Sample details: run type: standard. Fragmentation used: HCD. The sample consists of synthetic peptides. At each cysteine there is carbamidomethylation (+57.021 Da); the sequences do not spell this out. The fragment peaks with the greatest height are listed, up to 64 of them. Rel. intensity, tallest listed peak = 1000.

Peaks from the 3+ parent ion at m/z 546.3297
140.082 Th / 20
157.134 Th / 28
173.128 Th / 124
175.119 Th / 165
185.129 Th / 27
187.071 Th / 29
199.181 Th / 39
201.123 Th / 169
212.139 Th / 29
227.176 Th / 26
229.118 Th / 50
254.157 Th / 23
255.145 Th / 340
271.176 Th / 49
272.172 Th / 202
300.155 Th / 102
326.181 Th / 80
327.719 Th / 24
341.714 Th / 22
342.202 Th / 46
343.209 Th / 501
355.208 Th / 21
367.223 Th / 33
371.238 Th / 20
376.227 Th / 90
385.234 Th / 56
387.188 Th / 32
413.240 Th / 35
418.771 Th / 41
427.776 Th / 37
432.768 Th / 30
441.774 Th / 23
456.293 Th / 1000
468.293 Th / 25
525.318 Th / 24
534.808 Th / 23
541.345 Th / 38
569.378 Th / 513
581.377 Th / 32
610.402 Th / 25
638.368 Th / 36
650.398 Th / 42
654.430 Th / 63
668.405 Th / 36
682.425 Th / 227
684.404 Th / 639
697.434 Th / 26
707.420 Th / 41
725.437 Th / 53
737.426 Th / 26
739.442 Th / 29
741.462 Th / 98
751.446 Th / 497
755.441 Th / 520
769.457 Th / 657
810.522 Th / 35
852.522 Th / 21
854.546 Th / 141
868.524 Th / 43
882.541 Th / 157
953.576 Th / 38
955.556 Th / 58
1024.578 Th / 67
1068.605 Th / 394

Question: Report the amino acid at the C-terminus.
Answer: Arginine [R].

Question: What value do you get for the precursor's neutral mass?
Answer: 1635.967 Da, from (m/z − 1.00728) × 3.

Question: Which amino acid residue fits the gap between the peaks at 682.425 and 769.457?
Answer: The two peaks differ by 87.032; this matches serine (S), residue mass 87.032.

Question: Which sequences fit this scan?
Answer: TPRTLLSIADILAPR, very high

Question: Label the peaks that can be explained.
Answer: 157.134 int. IA-CO, 173.128 int. LS-CO, 175.119 y1, 185.129 int. IA, 187.071 int. AD, 199.181 int. LL-CO, 201.123 int. LS, 227.176 int. LL, 229.118 int. DI, 255.145 y2-NH3, 272.172 y2, 300.155 int. IAD, 326.181 y3-NH3, 341.714 b6++, 342.202 int. DIL, 343.209 y3, 355.208 b3, 371.238 int. RTL, 376.227 b7-H2O++, 385.234 b7++, 387.188 int. SIAD, 413.240 int. IADI, 432.768 b8-H2O++, 441.774 b8++, 456.293 y4, 468.293 int. PRTL, 534.808 b10++, 569.378 y5, 581.377 int. PRTLL, 654.430 a6, 668.405 int. PRTLLS, 682.425 b6, 684.404 y6, 737.426 y7-H2O, 741.462 a7, 751.446 b7-H2O, 755.441 y7, 769.457 b7, 854.546 a8, 868.524 y8, 882.541 b8, 953.576 b9, 955.556 y9, 1068.605 b10

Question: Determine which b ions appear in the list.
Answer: b3, b6, b7, b8, b9 and b10.

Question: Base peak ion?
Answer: It is y4 at m/z 456.293: the last 4 residues (LAPR), charge 1+.